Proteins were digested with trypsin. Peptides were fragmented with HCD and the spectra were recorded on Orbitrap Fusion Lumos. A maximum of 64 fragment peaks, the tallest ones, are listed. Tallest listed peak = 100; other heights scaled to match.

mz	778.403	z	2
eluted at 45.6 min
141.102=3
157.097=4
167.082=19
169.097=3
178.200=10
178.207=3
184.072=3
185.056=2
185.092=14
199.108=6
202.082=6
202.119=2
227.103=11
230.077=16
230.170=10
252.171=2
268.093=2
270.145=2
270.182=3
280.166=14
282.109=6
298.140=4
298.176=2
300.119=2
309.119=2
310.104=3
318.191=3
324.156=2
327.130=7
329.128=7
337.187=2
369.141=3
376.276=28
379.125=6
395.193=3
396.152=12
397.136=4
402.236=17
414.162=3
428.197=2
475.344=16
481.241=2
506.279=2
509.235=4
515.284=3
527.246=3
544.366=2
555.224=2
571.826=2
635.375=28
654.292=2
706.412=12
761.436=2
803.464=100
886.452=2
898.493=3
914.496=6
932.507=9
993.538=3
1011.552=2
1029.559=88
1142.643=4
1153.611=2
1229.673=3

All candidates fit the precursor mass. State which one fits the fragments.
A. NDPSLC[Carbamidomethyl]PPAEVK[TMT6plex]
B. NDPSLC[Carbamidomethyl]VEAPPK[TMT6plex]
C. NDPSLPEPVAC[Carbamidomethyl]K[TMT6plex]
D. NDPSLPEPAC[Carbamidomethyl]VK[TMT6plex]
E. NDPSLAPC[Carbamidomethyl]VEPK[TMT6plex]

D; NDPSLPEPAC[Carbamidomethyl]VK[TMT6plex].

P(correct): 0.99
Peak assignments:
803.464,y5
1029.559,y7
635.375,y3
376.276,y1
167.082,PS-H2O internal
475.344,y2
230.077,b2
185.092,PS internal
280.166,PSL-H2O internal
396.152,b4-H2O
706.412,y4
227.103,PE internal
230.170,tag ion
932.507,y6
329.128,PAC[Carbamidomethyl] internal
327.130,b3
199.108,PE-CO internal
282.109,DPS-H2O internal
914.496,y6-H2O
202.082,a2
397.136,b4-NH3
298.140,EPA internal
157.097,PS-CO internal
509.235,b5-H2O
1142.643,y8
169.097,PA internal
395.193,PEPA internal
527.246,b5
141.102,PA-CO internal
310.104,b3-NH3
1229.673,y9
414.162,b4
515.284,y7^2
555.224,PEPAC[Carbamidomethyl] internal
1011.552,y7-H2O
298.176,PSL internal
300.119,DPS internal
309.119,b3-H2O
324.156,PEP internal
571.826,y8^2
654.292,PEPAC[Carbamidomethyl]V internal
428.197,PAC[Carbamidomethyl]V internal
506.279,y7-H2O^2